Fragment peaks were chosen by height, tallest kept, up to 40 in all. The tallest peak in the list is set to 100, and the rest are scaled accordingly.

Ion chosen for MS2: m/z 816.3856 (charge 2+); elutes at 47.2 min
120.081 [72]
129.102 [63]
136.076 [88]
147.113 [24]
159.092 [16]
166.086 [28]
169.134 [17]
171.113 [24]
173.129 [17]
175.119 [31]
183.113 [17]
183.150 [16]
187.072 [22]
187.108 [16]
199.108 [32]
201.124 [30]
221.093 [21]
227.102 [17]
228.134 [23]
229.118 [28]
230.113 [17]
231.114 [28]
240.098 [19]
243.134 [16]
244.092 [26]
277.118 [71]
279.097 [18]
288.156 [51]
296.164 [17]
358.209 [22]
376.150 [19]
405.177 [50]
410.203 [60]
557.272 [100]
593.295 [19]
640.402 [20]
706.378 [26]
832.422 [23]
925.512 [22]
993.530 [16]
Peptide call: KTQPYDVYDQVEF [0.55]
Precursor neutral mass: 1630.757 Da
Marked peaks:
166.086 y(1)
358.209 b(3)
832.422 b(7)
277.118 y(2)-H2O
376.150 int(PYD)
120.081 imm. F
136.076 imm. Y

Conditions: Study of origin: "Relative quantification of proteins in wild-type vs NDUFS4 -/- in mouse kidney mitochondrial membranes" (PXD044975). The sample is from Mus musculus. Experimental condition: material: kidney mitochondrial membranes; genotype: Ndufs4 knockout (-/-); health: Leigh syndrome model; time: age 4-5 weeks. The protease used was trypsin. Run on Q Exactive HF, fragmented with HCD.